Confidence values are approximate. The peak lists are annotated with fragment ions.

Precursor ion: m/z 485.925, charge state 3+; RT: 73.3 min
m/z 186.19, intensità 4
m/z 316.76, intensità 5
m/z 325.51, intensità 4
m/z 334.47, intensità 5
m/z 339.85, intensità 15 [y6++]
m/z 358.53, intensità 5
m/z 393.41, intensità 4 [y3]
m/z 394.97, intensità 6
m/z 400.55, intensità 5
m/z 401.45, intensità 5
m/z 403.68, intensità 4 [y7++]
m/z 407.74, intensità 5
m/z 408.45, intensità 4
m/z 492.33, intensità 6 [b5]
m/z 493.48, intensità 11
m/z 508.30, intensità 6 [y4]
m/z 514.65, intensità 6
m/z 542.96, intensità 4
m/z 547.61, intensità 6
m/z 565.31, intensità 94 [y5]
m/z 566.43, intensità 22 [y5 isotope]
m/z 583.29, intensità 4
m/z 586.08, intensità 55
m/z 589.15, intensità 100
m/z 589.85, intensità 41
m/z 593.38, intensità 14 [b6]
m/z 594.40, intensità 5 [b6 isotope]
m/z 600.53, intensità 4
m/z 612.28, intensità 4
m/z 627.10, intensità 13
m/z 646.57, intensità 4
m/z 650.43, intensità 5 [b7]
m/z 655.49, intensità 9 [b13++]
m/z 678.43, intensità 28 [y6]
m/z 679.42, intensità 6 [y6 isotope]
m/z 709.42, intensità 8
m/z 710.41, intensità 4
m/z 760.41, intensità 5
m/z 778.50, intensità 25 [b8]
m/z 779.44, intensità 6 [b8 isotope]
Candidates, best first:
1) GHLALTGQLGDVM[+15.9949]K	0.99
Modified residues: oxidation on M13; Chemical formula: C62H106N18O20S; Protein: Lon protease 2 (lon2, Q6MGP8)

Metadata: Recorded for this sample: organism: Bdellovibrio bacteriovorus; material: cells; extract: sucrose gradient top fraction (soluble cytosolic proteins); method: LTQ Orbitrap Velos, CID, 120 min stepped gradient. Protein cleavage by trypsin. Fragmented using CID. Expect fragment mass errors of up to 0.5 m/z.